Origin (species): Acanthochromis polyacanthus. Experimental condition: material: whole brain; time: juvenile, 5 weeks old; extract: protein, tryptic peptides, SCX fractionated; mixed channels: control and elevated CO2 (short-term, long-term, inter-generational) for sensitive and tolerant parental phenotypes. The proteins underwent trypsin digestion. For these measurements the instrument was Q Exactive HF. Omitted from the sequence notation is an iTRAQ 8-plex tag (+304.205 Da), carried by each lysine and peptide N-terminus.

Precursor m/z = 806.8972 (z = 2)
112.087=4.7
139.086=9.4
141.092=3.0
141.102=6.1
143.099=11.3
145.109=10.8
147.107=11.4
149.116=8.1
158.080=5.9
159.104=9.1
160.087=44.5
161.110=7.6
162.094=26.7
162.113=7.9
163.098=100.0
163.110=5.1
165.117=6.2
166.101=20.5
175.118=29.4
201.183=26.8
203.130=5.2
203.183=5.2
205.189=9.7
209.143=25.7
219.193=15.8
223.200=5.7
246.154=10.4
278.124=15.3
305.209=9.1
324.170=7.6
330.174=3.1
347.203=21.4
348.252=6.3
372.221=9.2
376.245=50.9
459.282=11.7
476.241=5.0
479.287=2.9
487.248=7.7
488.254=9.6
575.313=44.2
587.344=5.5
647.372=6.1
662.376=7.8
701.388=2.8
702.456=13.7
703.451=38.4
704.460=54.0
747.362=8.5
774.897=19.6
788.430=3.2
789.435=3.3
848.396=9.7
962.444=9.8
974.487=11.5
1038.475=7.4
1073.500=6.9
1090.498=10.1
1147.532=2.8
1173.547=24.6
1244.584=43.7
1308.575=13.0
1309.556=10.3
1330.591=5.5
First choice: AM(+15.99)QNTGDVETAR [near certain]
Formula: C57[13C]7H109N20[15N]O25S
Calculated mass: 1611.7829 Da
Matched intensity: 31%
Cleavages seen: 10 of 11
Interpreted peaks: 175.118 y1, 246.154 y2, 347.203 y3, 476.241 y4, 575.313 y5, 747.362 y7, 848.396 y8, 962.444 y9, 1090.498 y10, 376.245 b1, 1038.475 b7, 330.174 y3-NH3, 1073.500 y10-NH3, 1173.547 y11-CH4SO, 459.282 b2-CH4SO, 587.344 b3-CH4SO, 348.252 a1, 774.897 parent-CH4SO^2+, 112.087 imm(R-NH3), 305.209 whole tag